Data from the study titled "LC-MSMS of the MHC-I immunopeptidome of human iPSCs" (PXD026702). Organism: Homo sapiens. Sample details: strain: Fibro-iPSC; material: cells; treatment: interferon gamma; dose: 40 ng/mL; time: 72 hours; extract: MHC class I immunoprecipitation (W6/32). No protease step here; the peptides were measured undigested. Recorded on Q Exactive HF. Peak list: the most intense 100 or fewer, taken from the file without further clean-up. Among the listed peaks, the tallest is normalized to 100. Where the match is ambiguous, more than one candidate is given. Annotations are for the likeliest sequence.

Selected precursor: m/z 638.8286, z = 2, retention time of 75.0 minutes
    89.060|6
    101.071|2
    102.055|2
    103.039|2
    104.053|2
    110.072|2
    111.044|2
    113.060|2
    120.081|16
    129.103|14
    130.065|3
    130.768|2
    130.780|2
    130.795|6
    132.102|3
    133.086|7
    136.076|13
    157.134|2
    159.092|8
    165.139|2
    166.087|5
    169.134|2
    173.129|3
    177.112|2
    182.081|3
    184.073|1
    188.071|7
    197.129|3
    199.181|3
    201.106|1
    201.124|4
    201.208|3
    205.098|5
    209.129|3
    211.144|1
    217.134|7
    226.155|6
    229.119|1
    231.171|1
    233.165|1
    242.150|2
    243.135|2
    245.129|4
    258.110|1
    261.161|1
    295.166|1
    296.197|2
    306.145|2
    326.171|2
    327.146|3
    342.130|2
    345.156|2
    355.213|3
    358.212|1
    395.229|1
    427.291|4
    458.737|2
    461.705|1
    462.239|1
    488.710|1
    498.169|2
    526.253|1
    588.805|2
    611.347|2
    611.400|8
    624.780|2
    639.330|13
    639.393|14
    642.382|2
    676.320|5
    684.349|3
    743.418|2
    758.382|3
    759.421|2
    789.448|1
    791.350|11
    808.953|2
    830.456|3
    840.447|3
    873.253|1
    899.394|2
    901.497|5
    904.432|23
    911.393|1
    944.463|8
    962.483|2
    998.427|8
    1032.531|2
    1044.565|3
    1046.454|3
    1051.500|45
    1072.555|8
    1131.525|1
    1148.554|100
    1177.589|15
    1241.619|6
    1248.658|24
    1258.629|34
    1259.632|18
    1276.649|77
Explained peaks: immonium E at 102.055 | immonium F at 120.081 | immonium W at 159.092 | y1 at 205.098 | b2-NH3 at 209.129 | b2 at 226.155 | b3-H2O at 355.213 | int PFI at 358.212 | y7(2+) at 526.253 | y4 at 676.320 | int PFIDRE at 758.382 | y5 at 791.350 | y6 at 904.432 | a8 at 1044.565 | y7 at 1051.500 | b8 at 1072.555 | y8-NH3 at 1131.525 | y8 at 1148.554 | precursor at 1276.649
Hits:
  KPFIDREWW, probability 99%
Modified residues: none; Molecular formula: C63H85N15O14; Calculated monoisotopic mass: 1275.6400 Da; Precursor error: +2.0 ppm; Bonds covered: 6 of 8; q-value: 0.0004; Protein match: Helicase-like transcription factor (HLTF, Q14527); Residues: 606-614; Organism: Homo sapiens; Order not shown by the fragments: R6-W8